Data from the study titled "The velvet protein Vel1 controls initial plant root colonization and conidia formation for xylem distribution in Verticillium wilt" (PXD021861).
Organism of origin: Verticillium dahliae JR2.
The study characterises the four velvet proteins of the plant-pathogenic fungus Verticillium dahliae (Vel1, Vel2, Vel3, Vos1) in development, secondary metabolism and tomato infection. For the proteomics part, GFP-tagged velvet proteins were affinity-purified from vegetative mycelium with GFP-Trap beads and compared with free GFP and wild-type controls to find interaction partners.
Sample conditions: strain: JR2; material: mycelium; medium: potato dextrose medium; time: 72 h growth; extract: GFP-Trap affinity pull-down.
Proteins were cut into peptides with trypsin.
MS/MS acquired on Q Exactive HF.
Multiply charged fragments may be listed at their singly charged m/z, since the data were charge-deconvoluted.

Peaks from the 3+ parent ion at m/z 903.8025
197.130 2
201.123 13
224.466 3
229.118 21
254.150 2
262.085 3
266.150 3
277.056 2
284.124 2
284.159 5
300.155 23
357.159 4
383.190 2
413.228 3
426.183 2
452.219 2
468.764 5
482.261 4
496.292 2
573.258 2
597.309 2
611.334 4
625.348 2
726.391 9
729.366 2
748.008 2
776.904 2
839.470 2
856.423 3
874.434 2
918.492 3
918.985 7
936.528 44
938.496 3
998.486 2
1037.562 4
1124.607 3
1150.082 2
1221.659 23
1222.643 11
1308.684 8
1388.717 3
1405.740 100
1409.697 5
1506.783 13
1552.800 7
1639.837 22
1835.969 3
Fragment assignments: 496.292: y4 | 625.348: y5 +E | 726.391: y6 +T | 839.470: y7 +L | 936.528: y8 +P | 468.764: y8²⁺ | 1037.562: y9 +T | 1124.607: y10 +S | 1221.659: y11 +P | 611.334: y11²⁺ | 1308.684: y12 +S | 1405.740: y13 +P | 1552.800: y14 +F | 776.904: y14²⁺ | 1639.837: y15 +S | 1835.969: y17 +PV | 918.492: y17²⁺ | 998.486: y18²⁺ +C(cam) | 229.118: b2 +VE | 300.155: b3 +A | 874.434: b8 | 1388.717: y13-NH3 | 482.261: b5-H2O | 856.423: b8-H2O | 201.123: a2 | 197.130: int(PV) | 262.085: int(TC(cam)) | 266.150: int(PVS-H2O) | 284.159: int(PVS) | 357.159: int(C(cam)PV) | 383.190: int(PSTP)
Suggested sequence: VEALSLTC(cam)PVSFPSPSTPLTEALHR - 0.99
Molecular formula: C120H193N31O38S
Precursor mass error: +0.5 ppm
Intensity explained: 84%
Order not shown by the fragments: V1-E2, L4-T7, P9-V10, A22-R25